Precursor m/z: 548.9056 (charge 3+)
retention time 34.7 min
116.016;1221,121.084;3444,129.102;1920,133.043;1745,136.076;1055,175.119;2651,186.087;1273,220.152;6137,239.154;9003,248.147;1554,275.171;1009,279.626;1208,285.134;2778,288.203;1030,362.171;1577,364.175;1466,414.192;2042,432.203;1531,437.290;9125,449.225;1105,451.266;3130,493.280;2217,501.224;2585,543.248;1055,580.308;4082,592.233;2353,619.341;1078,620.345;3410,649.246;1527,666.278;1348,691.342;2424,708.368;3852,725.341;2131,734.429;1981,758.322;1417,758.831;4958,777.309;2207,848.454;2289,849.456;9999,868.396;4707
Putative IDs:
1. HFFC(+57.02)GQC(+57.02)QEYLR [99%]
PTMs: carbamidomethylation on C4 and carbamidomethylation on C7
Calculated monoisotopic mass: 1643.6973 Da
Matched intensity: 32%
Source protein: FmHP protein (SMACR_07840, A0A8S8ZLP4)
Position in protein: 130-141
Assigned peaks: y1 175.119, y2 288.203, y3 451.266, y4 580.308, y5 708.368, y6 868.396, b2 285.134, b3 432.203, b4 592.233, b6 777.309, y5-NH3 691.342, b3-H2O 414.192, imm(C(cam)) 133.043, imm(Y) 136.076

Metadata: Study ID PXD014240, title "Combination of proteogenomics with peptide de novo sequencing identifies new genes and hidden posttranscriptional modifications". Sample from Sordaria macrospora. Sample conditions: strain: R19027 (wild type); genotype: wild type; genome: PRJNA391581; material: mycelium; time: 7 days; medium: BMM liquid medium; method: trypsin digestion, pH 8. Enzymatic digestion was performed using trypsin.